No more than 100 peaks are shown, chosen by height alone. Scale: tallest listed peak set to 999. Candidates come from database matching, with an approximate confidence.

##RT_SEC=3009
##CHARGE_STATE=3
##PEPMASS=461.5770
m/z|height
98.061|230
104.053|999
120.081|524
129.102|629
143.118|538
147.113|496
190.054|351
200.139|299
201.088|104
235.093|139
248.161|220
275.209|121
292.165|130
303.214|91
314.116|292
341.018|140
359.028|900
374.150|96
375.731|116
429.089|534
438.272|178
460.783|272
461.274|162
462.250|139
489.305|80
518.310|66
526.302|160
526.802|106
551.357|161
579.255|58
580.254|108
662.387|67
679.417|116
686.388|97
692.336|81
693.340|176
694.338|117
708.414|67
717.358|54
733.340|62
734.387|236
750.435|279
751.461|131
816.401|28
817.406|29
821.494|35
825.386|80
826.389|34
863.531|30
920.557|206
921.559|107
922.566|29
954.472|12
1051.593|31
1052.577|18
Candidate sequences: {"EAMMGLAQLYKK": "tentative", "EAMMGLAQIYKK": "tentative"}
Precursor neutral mass: 1381.709 Da
Annotated peaks for the first candidate: y1 (147.113); y2 (275.209); y3 (438.272); y4 (551.357); y5 (679.417); y6++ (375.731); y7 (863.531); y8 (920.557); y9 (1051.593); y9++ (526.302); b2 (201.088); y1-H2O (129.102); y5-NH3 (662.387); b3-H2O (314.116); M immonium (104.053); y9++ isotope (526.802); y8 isotope (921.559); y8 2nd isotope (922.566)

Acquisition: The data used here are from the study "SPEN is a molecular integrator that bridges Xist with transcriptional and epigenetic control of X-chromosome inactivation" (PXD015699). The biological source of the sample is Mus musculus. The sample: material: nuclear extract; extract: GFP-trap immunoprecipitate. The peptides come from proteins digested with trypsin. Setup: Q Exactive HF-X, HCD.